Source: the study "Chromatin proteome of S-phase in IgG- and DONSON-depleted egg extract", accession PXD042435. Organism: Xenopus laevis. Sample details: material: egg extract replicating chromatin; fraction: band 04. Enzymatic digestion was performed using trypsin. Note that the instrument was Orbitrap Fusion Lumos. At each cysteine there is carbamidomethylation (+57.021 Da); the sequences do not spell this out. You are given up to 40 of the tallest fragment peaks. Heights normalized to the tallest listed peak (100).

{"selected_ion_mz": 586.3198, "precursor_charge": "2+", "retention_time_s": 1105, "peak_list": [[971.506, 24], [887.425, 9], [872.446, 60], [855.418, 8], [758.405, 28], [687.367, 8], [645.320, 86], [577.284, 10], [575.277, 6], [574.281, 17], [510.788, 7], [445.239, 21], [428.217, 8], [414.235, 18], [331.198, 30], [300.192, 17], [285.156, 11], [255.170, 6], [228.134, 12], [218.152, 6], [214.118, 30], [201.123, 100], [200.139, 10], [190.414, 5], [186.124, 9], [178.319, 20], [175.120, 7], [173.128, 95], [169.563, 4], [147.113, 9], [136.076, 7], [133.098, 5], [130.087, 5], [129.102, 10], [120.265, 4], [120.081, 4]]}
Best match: SLVNIAENPSK
How sure: 99%
Close rivals: none
Mods: none; Theoretical neutral mass: 1170.6245 Da; Precursor error: +0.5 ppm; Share of listed intensity explained: 80%; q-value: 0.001; Neutral mass: 1170.625 Da; Order not shown by the fragments: S1-L2, P9-S10
Peak assignments: 129.102 is y1-H2O, 130.087 is y1-NH3, 147.113 is y1, 173.128 is a2, 186.124 is int VN-CO, 200.139 is int NI-CO, 201.123 is b2, 214.118 is int VN, 228.134 is int NI, 300.192 is b3, 331.198 is y3, 414.235 is b4, 428.217 is y4-NH3, 445.239 is y4, 574.281 is y5, 645.320 is y6, 758.405 is y7, 855.418 is y8-NH3, 872.446 is y8